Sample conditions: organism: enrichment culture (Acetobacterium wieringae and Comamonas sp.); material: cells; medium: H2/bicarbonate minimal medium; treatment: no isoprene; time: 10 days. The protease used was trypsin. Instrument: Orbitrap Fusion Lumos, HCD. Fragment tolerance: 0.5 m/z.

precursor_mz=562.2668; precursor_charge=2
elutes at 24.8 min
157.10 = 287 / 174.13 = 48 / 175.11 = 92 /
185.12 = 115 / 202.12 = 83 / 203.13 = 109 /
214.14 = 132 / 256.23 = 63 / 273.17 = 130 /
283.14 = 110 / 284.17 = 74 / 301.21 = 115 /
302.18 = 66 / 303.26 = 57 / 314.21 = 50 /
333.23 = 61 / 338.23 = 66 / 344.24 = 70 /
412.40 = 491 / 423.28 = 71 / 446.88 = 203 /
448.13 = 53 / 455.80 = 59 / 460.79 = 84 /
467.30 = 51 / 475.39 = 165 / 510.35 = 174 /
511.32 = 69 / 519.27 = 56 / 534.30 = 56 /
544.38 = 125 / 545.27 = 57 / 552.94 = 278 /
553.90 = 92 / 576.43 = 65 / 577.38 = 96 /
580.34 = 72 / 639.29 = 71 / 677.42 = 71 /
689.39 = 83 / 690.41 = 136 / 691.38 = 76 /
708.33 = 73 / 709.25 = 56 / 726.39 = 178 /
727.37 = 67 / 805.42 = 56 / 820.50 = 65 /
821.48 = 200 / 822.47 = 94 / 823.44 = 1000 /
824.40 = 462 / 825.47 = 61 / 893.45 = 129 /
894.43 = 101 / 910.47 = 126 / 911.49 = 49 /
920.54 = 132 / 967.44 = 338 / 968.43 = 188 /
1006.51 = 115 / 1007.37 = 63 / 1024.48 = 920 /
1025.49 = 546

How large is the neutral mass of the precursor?
The neutral mass is 1122.519 Da, from (m/z − 1.00728) × 2.

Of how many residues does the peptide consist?
11 amino acid residues.

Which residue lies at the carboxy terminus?
The residue is lysine (K).

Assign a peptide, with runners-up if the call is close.
VGGSPSESFEK
Certainty: firm, 99%

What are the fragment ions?
- 423.28: y3
- 510.35: y4
- 639.29: y5
- 726.39: y6
- 823.44: y7
- 412.40: y7 2+
- 910.47: y8
- 455.80: y8 2+
- 967.44: y9
- 1024.48: y10
- 157.10: b2
- 214.14: b3
- 301.21: b4
- 708.33: y6-H2O
- 805.42: y7-H2O
- 893.45: y8-NH3
- 446.88: y8-H2O 2+
- 475.39: y9-H2O 2+
- 1006.51: y10-H2O
- 283.14: b4-H2O
- 467.30: b6-H2O
- 273.17: a4
- 820.50: a9
- 511.32: y4 13C
- 727.37: y6 13C
- 824.40: y7 13C
- 911.49: y8 13C
- 968.43: y9 13C
- 1007.37: y10-H2O 13C
- 1025.49: y10 13C

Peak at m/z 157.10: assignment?
Identity of m/z 157.10: b2 - the first 2 residues (VG), charge 1+.

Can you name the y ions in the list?
y3, y4, y5, y6, y7, y8, y9 and y10.